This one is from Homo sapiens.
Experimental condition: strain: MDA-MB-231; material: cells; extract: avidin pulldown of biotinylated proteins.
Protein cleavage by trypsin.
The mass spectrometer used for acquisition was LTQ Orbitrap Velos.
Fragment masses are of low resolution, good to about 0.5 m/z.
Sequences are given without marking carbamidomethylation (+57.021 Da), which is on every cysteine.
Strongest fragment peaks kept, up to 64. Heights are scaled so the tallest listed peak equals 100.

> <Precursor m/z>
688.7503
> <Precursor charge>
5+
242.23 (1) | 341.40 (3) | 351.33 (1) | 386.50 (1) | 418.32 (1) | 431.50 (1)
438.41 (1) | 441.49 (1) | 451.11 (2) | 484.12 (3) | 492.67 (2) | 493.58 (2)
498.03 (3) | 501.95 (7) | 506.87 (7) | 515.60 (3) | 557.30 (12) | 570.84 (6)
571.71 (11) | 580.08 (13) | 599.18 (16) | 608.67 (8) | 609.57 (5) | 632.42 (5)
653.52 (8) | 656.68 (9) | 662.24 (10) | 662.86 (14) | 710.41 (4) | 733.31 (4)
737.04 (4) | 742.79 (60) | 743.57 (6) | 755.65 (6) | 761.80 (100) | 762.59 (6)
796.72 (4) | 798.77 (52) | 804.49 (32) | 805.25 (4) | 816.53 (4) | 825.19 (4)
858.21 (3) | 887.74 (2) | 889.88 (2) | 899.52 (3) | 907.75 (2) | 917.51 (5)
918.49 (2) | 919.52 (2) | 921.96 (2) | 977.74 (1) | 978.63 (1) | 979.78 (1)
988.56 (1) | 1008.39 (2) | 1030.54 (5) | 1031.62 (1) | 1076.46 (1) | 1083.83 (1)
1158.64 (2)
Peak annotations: y3 +PPK 341.40; y16^2 858.21; y19^2 +GN[Deamidated]Q 1008.39; y21^3 +PI 742.79; y22^3 +G 761.80; y23^3 +Q 804.49; b9 917.51; b10 +L 1030.54; b11^2 +Q 580.08; b12^2 +G 608.67; b13^2 +P 656.68; b9-H2O 899.52; b9 13C 918.49; b10 13C 1031.62
Candidate: GSIDREDGSLQGPIGN[Deamidated]QHIYQPVGKPDPAAPPK (low) / GSIDREDGSLQGPIGNQ[Deamidated]HIYQPVGKPDPAAPPK (very low) / GSIDREDGSLQGPIGNQHIYQ[Deamidated]PVGKPDPAAPPK (very low) / GSIDREDGSLQ[Deamidated]GPIGNQHIYQPVGKPDPAAPPK (very low)
Organism: Homo sapiens